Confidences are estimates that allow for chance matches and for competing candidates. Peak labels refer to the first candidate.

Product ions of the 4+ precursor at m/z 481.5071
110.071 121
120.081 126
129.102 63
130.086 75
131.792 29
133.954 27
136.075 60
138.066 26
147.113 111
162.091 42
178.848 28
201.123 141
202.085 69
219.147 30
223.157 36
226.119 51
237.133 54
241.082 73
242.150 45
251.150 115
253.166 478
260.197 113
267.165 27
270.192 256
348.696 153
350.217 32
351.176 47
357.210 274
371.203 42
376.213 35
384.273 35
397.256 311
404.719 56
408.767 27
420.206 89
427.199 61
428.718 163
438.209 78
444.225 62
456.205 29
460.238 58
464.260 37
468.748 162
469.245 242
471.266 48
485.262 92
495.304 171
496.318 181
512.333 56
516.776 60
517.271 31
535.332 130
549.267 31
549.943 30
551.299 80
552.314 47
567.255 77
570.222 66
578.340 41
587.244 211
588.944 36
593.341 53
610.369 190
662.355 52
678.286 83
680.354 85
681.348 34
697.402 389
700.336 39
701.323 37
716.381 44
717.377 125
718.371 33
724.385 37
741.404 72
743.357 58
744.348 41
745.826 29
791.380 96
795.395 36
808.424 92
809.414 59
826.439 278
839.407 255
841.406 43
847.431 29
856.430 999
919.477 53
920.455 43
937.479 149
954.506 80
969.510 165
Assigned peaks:
856.43,b7
253.17,b2-NH3
697.40,y6
397.26,y3
826.44,y7
270.19,b2
839.41,b7-NH3
469.25,y8-NH3++
587.24,internal PQT(-h2o)YD
610.37,y5
496.32,y4
495.30,b4
969.51,b8
428.72,b7++
468.75,y8-H2O++
937.48,y8-NH3
110.07,imm H
251.15,internal HL
260.20,y2
147.11,y1
808.42,y7-H2O
485.26,b8++
420.21,b7-NH3++
954.51,y8
438.21,internal SNVH
130.09,y1-NH3
741.40,b6
129.10,y1-H2O
136.08,imm Y
809.41,y7-NH3
404.72,y7-H2O++
237.13,internal VH
593.34,y5-NH3
226.12,internal PQ
351.18,internal NVH
242.15,internal LQ
371.20,b6++
578.34,b5
464.26,internal NVHL
724.39,b6-NH3
223.16,internal HL-CO
350.22,b3-NH3
Suggested sequence: LRPQT(-h2o)YDLQESNVHLK [0.85]
Modifications: dehydration on T5
Chemical formula: C85H135N25O26
Calculated mass: 1922.0010 Da
Precursor error: -0.9 ppm
Bond coverage: 13 of 15
Protein match: Septin-8 (Septin8, B0BNF1)
Position in protein: 83-98
Precursor neutral mass: 1921.999 Da

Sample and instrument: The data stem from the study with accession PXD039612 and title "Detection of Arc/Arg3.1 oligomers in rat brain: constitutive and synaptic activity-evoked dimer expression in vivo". Sample: Rattus norvegicus. The study asks whether Arc/Arg3.1 forms oligomers in mammalian brain, using in situ crosslinking, Arc immunoprecipitation and SDS-PAGE. Gel bands matching Arc monomer, dimer or oligomer sizes were excised and analysed by LC-MS/MS to confirm Arc in them. Dentate gyrus tissue after LTP induction in rats was compared with contralateral control tissue by immunoblotting. Enzyme used for proteolysis: trypsin. Note that the data were acquired on Orbitrap Exploris 480 with HCD fragmentation.